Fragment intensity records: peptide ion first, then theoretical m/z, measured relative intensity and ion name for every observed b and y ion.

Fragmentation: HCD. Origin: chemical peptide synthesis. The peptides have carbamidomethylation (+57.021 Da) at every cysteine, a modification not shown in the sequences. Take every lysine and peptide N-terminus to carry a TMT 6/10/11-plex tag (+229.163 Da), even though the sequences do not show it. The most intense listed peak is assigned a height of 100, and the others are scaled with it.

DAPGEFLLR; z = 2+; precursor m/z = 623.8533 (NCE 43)
m=175.119 h=100 "y1"
m=288.203 h=9 "y2"
m=345.197 h=71 "b1"
m=401.287 h=4 "y3"
m=416.234 h=37 "b2"
m=513.287 h=2 "b3"
m=548.355 h=15 "y4"
m=570.308 h=12 "b4"
m=699.351 h=44 "b5"
m=734.420 h=3 "y6"
m=831.472 h=13 "y7"
m=846.419 h=24 "b6"
m=902.509 h=38 "y8"
m=959.504 h=6 "b7"

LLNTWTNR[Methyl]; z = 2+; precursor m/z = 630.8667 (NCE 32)
m=189.135 h=100 "y1"
m=303.178 h=6 "y2"
m=343.254 h=98 "b1"
m=404.225 h=6 "y3"
m=456.338 h=47 "b2"
m=570.381 h=40 "b3"
m=590.305 h=19 "y4"
m=671.429 h=55 "b4"
m=691.352 h=21 "y5"
m=805.395 h=53 "y6"
m=857.508 h=39 "b5"
m=918.479 h=89 "y7"
m=958.556 h=34 "b6"
m=1072.599 h=45 "b7"

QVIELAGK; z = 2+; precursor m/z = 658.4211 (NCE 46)
m=358.229 h=100 "b1"
m=376.276 h=10 "y1"
m=433.297 h=22 "y2"
m=457.297 h=48 "b2"
m=504.334 h=16 "y3"
m=570.381 h=21 "b3"
m=617.418 h=11 "y4"
m=699.424 h=31 "b4"
m=746.461 h=7 "y5"
m=812.508 h=7 "b5"
m=859.545 h=4 "y6"
m=883.545 h=2 "b6"
m=958.613 h=2 "y7"

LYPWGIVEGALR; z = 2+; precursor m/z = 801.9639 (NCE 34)
m=175.119 h=31 "y1"
m=288.203 h=1 "y2"
m=343.254 h=94 "b1"
m=416.262 h=36 "y4"
m=506.318 h=100 "b2"
m=545.304 h=4 "y5"
m=549.309 h=5 "y10(2+)"
m=603.370 h=2 "b3"
m=630.840 h=7 "y11(2+)"
m=644.373 h=7 "y6"
m=757.457 h=4 "y7"
m=789.450 h=6 "b4"
m=814.478 h=14 "y8"
m=846.471 h=14 "b5"
m=959.555 h=13 "b6"
m=1000.557 h=8 "y9"
m=1058.624 h=5 "b7"
m=1097.610 h=80 "y10"
m=1187.666 h=9 "b8"
m=1244.688 h=1 "b9"
m=1260.674 h=26 "y11"
m=1315.725 h=5 "b10"
m=1428.809 h=3 "b11"